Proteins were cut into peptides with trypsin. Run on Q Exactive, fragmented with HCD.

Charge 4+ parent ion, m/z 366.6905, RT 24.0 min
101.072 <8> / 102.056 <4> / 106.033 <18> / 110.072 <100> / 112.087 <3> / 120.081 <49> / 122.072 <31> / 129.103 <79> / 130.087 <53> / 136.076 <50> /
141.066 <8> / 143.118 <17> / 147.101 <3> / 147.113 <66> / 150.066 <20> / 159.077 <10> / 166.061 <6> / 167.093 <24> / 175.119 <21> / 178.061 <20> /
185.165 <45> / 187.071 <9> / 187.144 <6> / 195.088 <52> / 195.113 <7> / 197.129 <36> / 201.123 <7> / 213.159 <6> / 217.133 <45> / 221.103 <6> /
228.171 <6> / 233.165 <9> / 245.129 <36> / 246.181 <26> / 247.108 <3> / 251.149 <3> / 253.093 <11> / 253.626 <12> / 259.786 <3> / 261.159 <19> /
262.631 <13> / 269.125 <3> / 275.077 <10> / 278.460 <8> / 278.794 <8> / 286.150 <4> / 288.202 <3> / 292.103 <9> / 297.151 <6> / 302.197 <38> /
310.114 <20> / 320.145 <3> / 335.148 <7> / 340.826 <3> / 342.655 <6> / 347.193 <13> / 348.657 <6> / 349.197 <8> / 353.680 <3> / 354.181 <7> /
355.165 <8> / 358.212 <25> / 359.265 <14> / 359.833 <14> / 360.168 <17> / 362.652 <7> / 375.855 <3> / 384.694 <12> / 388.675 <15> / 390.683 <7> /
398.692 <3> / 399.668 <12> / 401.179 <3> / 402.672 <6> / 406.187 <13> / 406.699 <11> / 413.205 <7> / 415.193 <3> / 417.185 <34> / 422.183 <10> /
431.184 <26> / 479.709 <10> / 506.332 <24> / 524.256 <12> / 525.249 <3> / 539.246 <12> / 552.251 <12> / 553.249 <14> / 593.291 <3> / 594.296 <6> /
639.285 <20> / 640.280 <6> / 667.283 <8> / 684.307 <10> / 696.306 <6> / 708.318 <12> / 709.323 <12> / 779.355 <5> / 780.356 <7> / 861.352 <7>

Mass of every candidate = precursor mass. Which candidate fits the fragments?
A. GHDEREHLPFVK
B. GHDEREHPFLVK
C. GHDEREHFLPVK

GHDEREHPFLVK, listed as B. b and y ions matched to peaks: 9 for A, 13 for B and 8 for C.

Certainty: 99%
Assignments:
102.06,imm(E)
110.07,imm(H)
112.09,imm(R-NH3)
120.08,imm(F)
129.10,y1-H2O
130.09,y1-NH3
147.11,y1
167.09,a2
195.09,b2
228.17,y2-H2O
246.18,y2
292.10,b3-H2O
302.20,y5++
310.11,b3
320.15,b8+++
358.21,int(PFL)
359.27,y3
362.65,b6++
401.18,int(DER)
415.19,int(ERE)
422.18,b7-H2O++
431.18,b7++
479.71,b8++
506.33,y4
552.25,int(EREH)
553.25,b9++
861.35,b7